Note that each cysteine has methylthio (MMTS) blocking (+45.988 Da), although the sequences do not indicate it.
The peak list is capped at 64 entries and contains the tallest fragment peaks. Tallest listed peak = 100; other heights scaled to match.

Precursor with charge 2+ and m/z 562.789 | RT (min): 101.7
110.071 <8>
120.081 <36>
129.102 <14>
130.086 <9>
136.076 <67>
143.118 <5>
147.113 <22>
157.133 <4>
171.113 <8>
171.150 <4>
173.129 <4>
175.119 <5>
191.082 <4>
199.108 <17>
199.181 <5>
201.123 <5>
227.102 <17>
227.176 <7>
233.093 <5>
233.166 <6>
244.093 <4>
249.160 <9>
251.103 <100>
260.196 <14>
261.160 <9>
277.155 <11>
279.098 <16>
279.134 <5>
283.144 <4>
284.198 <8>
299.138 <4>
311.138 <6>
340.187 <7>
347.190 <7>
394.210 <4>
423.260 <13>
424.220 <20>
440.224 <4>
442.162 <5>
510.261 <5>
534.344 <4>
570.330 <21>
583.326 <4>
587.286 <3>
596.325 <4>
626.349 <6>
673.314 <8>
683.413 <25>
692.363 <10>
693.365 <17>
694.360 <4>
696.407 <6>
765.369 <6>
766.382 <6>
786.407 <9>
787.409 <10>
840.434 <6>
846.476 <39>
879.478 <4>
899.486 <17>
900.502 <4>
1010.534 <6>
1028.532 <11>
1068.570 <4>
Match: DYYLFYLK, secure
Modified residues: none; Molecular formula: C58H77N9O14; Calculated monoisotopic mass: 1123.5590 Da; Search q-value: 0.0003; Precursor neutral mass: 1123.563 Da
What each peak is: 147.11 [y1] | 260.20 [y2] | 423.26 [y3] | 570.33 [y4] | 683.41 [y5] | 846.48 [y6] | 279.10 [b2] | 442.16 [b3] | 129.10 [y1-H2O] | 130.09 [y1-NH3] | 277.16 [y4-NH3(2+)] | 251.10 [a2] | 233.17 [int(LF-CO)] | 261.16 [int(LF)] | 283.14 [int(FY-CO)] | 311.14 [int(FY)] | 424.22 [int(YLF)] | 587.29 [int(YYLF)] | 120.08 [Imm-F] | 136.08 [Imm-Y]

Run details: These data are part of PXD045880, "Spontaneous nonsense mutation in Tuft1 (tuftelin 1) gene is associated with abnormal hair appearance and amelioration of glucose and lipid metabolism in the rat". Sample source (organism): Rattus norvegicus. The sample: strain: BXH6 recombinant inbred; material: liver; genotype: wild type. Peptides were generated by digestion with trypsin. Setup: Orbitrap Exploris 480, HCD.